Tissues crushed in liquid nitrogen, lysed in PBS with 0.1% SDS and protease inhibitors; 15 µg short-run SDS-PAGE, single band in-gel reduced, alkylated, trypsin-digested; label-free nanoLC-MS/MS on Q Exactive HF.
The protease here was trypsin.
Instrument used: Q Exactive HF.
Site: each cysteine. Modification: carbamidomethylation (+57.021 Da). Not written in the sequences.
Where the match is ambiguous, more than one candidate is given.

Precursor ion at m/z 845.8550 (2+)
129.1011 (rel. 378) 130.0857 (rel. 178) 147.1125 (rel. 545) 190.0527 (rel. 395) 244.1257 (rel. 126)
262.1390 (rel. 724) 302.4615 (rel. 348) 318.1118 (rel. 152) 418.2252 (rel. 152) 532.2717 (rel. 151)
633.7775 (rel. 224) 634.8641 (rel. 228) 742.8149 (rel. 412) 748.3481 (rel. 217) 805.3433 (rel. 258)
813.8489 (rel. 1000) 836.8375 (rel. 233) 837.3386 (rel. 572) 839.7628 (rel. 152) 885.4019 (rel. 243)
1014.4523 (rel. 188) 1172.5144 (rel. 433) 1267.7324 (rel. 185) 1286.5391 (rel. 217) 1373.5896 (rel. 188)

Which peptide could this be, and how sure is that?
1) [Acetyl]-M[Oxidation]QSNGTEHSENGVDK (99%)

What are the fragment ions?
129.1011 → y1-H2O
130.0857 → y1-NH3
147.1125 → y1
190.0527 → b1
244.1257 → y2-H2O
262.1390 → y2
318.1118 → b2
418.2252 → y4
532.2717 → y5
742.8149 → y14-NH3++
748.3481 → y7
813.8489 → p-CH4SO++
836.8375 → p-H2O++
837.3386 → p-NH3++
885.4019 → y8
1014.4523 → y9
1172.5144 → y11
1373.5896 → y13

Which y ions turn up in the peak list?
y1, y2, y4, y5, y7, y8, y9, y11 and y13.

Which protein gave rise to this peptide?
Fascin-like domain-containing protein (100120455, A0A7M7G902), residues 1 to 15.